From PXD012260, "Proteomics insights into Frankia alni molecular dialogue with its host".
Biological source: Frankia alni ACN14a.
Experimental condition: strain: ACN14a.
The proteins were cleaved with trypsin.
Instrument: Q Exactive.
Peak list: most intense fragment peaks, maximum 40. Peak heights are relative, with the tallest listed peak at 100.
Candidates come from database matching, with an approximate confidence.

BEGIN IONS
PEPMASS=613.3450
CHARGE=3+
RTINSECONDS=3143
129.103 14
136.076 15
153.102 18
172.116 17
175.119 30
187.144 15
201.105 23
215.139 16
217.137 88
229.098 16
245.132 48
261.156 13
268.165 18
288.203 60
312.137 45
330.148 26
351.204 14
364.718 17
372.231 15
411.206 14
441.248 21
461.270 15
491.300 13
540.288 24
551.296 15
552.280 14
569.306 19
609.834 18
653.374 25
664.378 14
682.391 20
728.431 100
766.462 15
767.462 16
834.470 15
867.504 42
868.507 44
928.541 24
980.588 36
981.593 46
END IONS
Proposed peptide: QAAVAAGIPMTVPAVTVNK
P(correct): 0.90
Modified residues: none; Chemical formula: C81H140N22O24S; Theoretical neutral mass: 1837.0132 Da; Precursor mass error: +0.0 ppm; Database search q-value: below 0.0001; Protein match: Probable acetyl-CoA acetyltransferase (atoB, Q0RDD4); Neutral mass: 1837.013 Da
Peaks accounted for: 261.156 y_2, 461.270 y_4, 728.431 y_7, 364.718 y_7++, 928.541 y_9, 441.248 b_5, 569.306 b_7, 682.391 b_8, 129.103 y_1-H2O, 551.296 b_7-H2O, 552.280 b_7-NH3, 664.378 b_8-H2O, 268.165 int GIP, 312.137 int PMT-H2O, 330.148 int PMT